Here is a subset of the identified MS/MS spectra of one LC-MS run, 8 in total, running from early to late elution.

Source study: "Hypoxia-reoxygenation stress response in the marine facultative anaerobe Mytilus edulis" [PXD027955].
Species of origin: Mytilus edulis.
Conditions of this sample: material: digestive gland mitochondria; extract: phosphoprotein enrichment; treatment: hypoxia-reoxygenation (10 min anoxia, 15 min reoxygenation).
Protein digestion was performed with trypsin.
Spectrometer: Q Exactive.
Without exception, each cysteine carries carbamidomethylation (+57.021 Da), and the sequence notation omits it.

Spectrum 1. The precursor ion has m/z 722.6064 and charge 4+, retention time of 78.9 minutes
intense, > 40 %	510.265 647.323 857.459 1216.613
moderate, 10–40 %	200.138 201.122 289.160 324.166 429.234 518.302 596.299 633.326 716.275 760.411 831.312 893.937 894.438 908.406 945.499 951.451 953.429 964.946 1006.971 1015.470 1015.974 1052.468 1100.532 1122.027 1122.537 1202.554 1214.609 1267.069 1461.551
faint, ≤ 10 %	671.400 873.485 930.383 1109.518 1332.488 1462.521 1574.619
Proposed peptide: KLIECGANVDARDEEDLTPLHYTAR as its M+1 isotope
How sure: 90%
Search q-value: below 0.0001
Protein's organism: Mytilus edulis
Neutral mass: 2886.396 Da (M+1 peak)
Peak identities: y7 = 857.459; y5 = 647.323; y4 = 510.265; y7^2+ = 429.234; b16^2+ = 908.406; y5^2+ = 324.166; y6 = 760.411; b10 = 1100.532; y20^2+ M+1 = 1122.537; y15^2+ M+1 = 894.438; y15^3+ = 596.299; b18^2+ M+1 = 1015.974; b18-NH3^2+ = 1006.971; y20^2+ = 1122.027; y15^2+ = 893.937; b17^2+ = 964.946; y16^2+ = 951.451; b18^2+ = 1015.470

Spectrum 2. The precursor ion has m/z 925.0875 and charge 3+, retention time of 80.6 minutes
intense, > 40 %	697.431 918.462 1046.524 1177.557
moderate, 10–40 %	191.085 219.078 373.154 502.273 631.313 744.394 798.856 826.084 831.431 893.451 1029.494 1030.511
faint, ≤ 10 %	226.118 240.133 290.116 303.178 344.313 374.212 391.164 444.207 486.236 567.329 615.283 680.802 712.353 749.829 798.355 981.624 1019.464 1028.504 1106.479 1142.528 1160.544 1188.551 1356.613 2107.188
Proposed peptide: SMATLEEKESEM[Oxidation]NVMQSSLEQAQR as its M+1 isotope
How sure: 98%
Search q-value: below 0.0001
Protein's organism: Mytilus edulis
Neutral mass: 2772.241 Da (M+1 peak)
Peak identities: y10 = 1177.557; y8 = 918.462; y9 = 1046.524; y7 = 831.431; y4 = 502.273; b2 = 219.078; y5 = 631.313; y9-NH3 = 1029.494; a2 = 191.085; b4-H2O = 373.154; b14^2+ M+1 = 798.856; y6 = 744.394; b4 = 391.164; y9-H2O = 1028.504; y3 = 374.212; b5-H2O = 486.236; b9 = 1019.464; y2 = 303.178; y10-NH3 = 1160.544; b3 = 290.116; b14^2+ = 798.355; b6-H2O = 615.283

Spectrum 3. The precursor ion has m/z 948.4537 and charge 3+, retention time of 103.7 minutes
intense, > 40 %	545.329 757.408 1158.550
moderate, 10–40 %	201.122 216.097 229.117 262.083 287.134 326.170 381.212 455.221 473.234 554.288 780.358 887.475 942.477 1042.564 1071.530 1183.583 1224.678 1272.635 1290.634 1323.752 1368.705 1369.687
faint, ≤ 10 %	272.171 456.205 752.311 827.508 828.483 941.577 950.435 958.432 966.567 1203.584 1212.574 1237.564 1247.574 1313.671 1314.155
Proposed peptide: DIENDAVLM[Oxidation]NAGASGPISENAPDPSTLK as its M+1 isotope
How sure: 85%
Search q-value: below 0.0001
Protein's organism: Mytilus edulis
Neutral mass: 2842.339 Da (M+1 peak)
Peak identities: y5 = 545.329; y7 = 757.408; y11 = 1158.550; a2 = 201.122; internal M[Oxidation]N = 262.083; internal AGAS = 287.134; y10 = 1071.530; internal GAS = 216.097; y9 = 942.477; b2 = 229.117; y13 = 1368.705

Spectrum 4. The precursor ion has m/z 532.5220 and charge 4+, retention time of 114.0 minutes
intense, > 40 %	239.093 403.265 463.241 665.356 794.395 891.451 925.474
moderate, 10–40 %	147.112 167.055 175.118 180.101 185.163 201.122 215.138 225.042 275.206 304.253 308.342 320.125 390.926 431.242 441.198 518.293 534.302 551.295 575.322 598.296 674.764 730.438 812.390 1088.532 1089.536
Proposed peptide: IM[Oxidation]LSHLVDYFPEFDGAKK as its M+1 isotope
How sure: 95%
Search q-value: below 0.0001
Protein's organism: Mytilus edulis
Neutral mass: 2126.059 Da (M+1 peak)
Peak identities: y6 = 665.356; y8 = 891.451; b8 = 925.474; b8^2+ = 463.241; y4 = 403.265; y7 = 794.395; b9 M+1 = 1089.536; y1 = 147.112; y5 = 518.293; b5 = 598.296; b9 = 1088.532; y2 = 275.206; internal LS = 201.122; b5-CH4SO = 534.302

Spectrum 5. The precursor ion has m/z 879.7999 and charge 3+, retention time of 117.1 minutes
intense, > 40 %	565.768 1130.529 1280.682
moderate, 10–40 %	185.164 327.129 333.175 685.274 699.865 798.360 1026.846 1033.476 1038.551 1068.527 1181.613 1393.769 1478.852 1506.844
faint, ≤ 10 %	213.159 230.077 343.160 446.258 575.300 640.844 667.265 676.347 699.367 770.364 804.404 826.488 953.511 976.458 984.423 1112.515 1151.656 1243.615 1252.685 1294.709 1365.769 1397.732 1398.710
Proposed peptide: VLDGTALRPDLEILPGGDQTEIGEK as its M+1 isotope
How sure: 99%
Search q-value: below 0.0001
Neutral mass: 2636.378 Da (M+1 peak)
Peak identities: y11 = 1130.529; b12 = 1280.682; y11^2+ = 565.768; b13 = 1393.769; b14 = 1506.844; y10 = 1033.476; a14 = 1478.852; a2 = 185.164; internal PGGD = 327.129; b10 = 1038.551; y3 = 333.175; y7 = 804.404; y4 = 446.258; y6 = 676.347; y9 = 976.458; internal GGD = 230.077; a12 = 1252.685; b8 = 826.488; y11-H2O = 1112.515; a13 = 1365.769; y12 = 1243.615; b11 = 1151.656; b2 = 213.159; b12^2+ = 640.844; y5 = 575.300

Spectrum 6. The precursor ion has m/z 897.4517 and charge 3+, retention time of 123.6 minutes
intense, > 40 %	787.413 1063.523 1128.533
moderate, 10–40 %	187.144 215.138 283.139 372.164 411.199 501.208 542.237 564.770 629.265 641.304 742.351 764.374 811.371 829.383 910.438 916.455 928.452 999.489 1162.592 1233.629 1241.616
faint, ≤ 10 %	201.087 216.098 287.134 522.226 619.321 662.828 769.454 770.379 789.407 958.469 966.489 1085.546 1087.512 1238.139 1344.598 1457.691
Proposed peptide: AYHEQLSVAEITNAVFEPANQMVK as its M+1 isotope
How sure: 98%
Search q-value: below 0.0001
Neutral mass: 2689.333 Da (M+1 peak)
Peak identities: y7 = 787.413; y9 = 1063.523; b10 = 1128.533; b9 = 999.489; b8-H2O = 910.438; b6 = 742.351; y8 = 916.455; b14^2+ = 764.374; y10 = 1162.592; b8 = 928.452; b7 = 829.383; internal PANQ = 411.199; b11 = 1241.616; internal PANQM = 542.237; b7-H2O = 811.371; b5 = 629.265; b3 = 372.164; internal IT-CO = 187.144; b4 = 501.208; internal IT = 215.138; internal PAN = 283.139; y11 = 1233.629; internal PANQMV = 641.304; b10^2+ = 564.770; internal AE = 201.087; internal TN = 216.098; y7-NH3 = 770.379; y5 = 619.321; internal TNA = 287.134; b12-H2O^2+ = 662.828

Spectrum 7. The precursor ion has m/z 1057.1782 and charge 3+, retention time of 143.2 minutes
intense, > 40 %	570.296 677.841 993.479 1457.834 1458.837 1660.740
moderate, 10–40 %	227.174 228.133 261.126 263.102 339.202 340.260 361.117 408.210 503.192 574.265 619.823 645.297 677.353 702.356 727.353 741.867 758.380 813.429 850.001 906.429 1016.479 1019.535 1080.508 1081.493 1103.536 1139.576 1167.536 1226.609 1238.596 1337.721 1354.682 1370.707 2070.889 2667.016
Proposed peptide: CAEAAKPLINAVDELSTFASSPEFASM[Oxidation]PAK as its M+1 isotope
How sure: 90%
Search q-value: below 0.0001
Protein's organism: Mytilus edulis
Neutral mass: 3168.513 Da (M+1 peak)
Peak identities: y9 = 993.479; b11^2+ = 570.296; b11 = 1139.576; b14^2+ = 741.867; y11 = 1167.536; y12 = 1238.596; b3 = 361.117; y10 = 1080.508; b5 = 503.192; y11-CH4SO = 1103.536; b13^2+ = 677.353; b12^2+ = 619.823

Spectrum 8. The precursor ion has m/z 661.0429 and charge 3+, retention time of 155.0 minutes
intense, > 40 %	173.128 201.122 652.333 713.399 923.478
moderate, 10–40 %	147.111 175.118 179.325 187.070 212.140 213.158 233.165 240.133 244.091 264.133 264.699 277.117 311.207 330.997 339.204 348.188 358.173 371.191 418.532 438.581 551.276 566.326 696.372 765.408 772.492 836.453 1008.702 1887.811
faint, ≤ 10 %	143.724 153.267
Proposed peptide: SLFIQELLLSALTEQFK as its M+1 isotope
How sure: 99%
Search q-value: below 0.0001
Protein's organism: Mytilus edulis
Neutral mass: 1980.107 Da (M+1 peak)
Peak identities: y8 = 923.478; a2 = 173.128; b2 = 201.122; y5 = 652.333; y6 = 765.408; y7 = 836.453; b3 = 348.188; y10-H2O^2+ = 566.326; y4 = 551.276; internal IQE = 371.191; y1 = 147.111